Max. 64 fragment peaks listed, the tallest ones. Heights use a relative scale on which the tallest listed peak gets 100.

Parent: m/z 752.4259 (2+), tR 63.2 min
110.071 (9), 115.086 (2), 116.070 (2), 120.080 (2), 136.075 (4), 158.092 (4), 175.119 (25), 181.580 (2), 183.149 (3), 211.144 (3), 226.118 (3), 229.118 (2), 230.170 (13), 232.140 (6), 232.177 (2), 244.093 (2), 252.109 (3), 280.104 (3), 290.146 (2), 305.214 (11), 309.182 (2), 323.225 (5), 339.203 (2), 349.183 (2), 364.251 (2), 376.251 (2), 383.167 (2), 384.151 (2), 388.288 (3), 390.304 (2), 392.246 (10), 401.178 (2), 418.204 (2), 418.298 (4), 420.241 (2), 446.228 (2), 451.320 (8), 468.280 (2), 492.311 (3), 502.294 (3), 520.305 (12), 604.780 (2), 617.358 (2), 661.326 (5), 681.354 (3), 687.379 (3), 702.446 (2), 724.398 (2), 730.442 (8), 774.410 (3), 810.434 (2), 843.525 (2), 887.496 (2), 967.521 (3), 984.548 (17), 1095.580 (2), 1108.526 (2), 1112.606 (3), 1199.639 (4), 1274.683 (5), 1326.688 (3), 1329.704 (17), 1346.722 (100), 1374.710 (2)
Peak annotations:
  175.119 y_1
  290.146 y_2
  418.204 y_3
  661.326 y_6
  774.410 y_7
  887.496 y_8
  984.548 y_9
  1112.606 y_10
  392.246 b_1
  520.305 b_2
  617.358 b_3
  730.442 b_4
  843.525 b_5
  158.092 y_1-NH3
  401.178 y_3-NH3
  967.521 y_9-NH3
  1095.580 y_10-NH3
  502.294 b_2-H2O
  364.251 a_1
  492.311 a_2
  702.446 a_4
  339.203 int. QPL
  468.280 int. PLLGS
  305.214 cleaved tag
Possible peptides:
1. [TMTpro]-SQPLLGSVQDR | 0.99
Mods: a TMTpro tag on the N-terminus
Elemental formula: C58[13C]7H111N17[15N]2O21
Calculated mass: 1502.8377 Da
Mass error: -0.3 ppm
Matched intensity: 34%
Bonds covered: 8 of 10
Protein match: Disintegrin and metalloproteinase domain-containing protein 15 (Adam15, O88839)
Position in protein: 589-599
Organism: Mus musculus
Order not fixed by the main ion series: G6-V8

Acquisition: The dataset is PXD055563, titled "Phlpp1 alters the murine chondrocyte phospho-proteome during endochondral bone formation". Taxon: Mus musculus. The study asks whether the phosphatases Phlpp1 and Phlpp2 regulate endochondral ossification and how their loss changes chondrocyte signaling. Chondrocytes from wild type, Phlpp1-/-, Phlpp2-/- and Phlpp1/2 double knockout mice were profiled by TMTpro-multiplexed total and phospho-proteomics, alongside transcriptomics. The sample: material: chondrocytes; extract: total protein (unenriched); fraction: 03. The sample was digested using trypsin. For these measurements the instrument was Orbitrap Fusion Lumos.